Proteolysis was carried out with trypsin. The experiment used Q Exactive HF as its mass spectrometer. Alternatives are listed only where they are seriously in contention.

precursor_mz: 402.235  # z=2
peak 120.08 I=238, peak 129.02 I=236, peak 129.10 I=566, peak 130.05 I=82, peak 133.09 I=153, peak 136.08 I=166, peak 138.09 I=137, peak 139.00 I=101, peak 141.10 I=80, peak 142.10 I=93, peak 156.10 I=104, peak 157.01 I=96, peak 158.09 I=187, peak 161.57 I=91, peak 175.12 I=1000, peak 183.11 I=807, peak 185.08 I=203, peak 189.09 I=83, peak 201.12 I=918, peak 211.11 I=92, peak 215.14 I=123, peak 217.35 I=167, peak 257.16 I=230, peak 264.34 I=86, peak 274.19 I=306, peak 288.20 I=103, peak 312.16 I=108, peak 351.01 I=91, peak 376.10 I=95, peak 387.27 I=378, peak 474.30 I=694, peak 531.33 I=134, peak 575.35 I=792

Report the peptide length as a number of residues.
7 residues long.

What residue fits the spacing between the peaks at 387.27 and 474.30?
A gap of 87.03 fits serine (S), residue mass 87.03.

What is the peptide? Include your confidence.
EVTSLVR - secure

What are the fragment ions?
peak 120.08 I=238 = none, peak 129.02 I=236 = none, peak 129.10 I=566 = none, peak 130.05 I=82 = none, peak 133.09 I=153 = none, peak 136.08 I=166 = none, peak 138.09 I=137 = none, peak 139.00 I=101 = none, peak 141.10 I=80 = none, peak 142.10 I=93 = none, peak 156.10 I=104 = none, peak 157.01 I=96 = none, peak 158.09 I=187 = y1-17, peak 161.57 I=91 = none, peak 175.12 I=1000 = y1, peak 183.11 I=807 = none, peak 185.08 I=203 = none, peak 189.09 I=83 = internal-TS, peak 201.12 I=918 = a2, peak 211.11 I=92 = b2-18, peak 215.14 I=123 = none, peak 217.35 I=167 = none, peak 257.16 I=230 = y2-17, peak 264.34 I=86 = none, peak 274.19 I=306 = y2, peak 288.20 I=103 = none, peak 312.16 I=108 = b3-18, peak 351.01 I=91 = none, peak 376.10 I=95 = none, peak 387.27 I=378 = y3, peak 474.30 I=694 = y4, peak 531.33 I=134 = none, peak 575.35 I=792 = y5

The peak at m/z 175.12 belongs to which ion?
m/z 175.12: y1, the last residue (R), charge 1+.

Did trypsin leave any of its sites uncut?
Missed cleavages: none.